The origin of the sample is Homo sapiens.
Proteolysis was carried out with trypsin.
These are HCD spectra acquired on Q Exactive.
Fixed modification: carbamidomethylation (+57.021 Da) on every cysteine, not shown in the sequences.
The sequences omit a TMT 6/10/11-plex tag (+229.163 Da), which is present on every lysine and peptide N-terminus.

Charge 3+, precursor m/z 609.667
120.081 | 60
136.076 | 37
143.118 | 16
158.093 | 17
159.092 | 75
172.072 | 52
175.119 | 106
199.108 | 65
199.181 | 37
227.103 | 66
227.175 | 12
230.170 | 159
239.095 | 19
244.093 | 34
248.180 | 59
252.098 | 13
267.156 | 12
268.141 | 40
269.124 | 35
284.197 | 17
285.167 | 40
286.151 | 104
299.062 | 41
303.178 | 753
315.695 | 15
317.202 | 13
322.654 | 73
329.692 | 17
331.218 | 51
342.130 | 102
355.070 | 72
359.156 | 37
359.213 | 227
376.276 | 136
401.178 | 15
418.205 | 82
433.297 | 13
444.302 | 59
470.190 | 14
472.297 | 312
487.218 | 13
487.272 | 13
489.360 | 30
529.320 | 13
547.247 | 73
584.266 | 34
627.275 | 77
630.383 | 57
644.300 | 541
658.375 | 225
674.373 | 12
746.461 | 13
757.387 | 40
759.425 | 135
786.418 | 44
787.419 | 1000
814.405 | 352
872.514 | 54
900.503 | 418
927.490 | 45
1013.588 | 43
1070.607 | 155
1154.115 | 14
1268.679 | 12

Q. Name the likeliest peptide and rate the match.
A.
#1 EIWELIGIPEDQR: 0.99

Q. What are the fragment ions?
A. 787.419 b4, 303.178 y2, 644.300 y5, 900.503 b5, 814.405 y7, 472.297 b2, 359.213 b1, 658.375 b3, 230.170 intact tag, 1070.607 b7, 759.425 a4, 175.119 y1, 286.151 y2-NH3, 342.130 internal-PED, 418.205 y3, 627.275 y5-NH3, 159.092 Imm-W, 547.247 y4, 322.654 y5²⁺, 227.103 internal-PE, 199.108 internal-PE-CO, 444.302 a2, 630.383 a3, 872.514 a5, 331.218 a1, 927.490 y8, 1013.588 b6, 757.387 y6, 285.167 y2-H2O, 199.181 internal-LI-CO, 244.093 internal-DQ, 158.093 y1-NH3, 284.197 internal-LIG, 401.178 y3-NH3, 470.190 internal-PEDQ, 227.175 internal-LI

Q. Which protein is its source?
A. Protein regulator of cytokinesis 1 (PRC1, O43663), residues 24 to 36.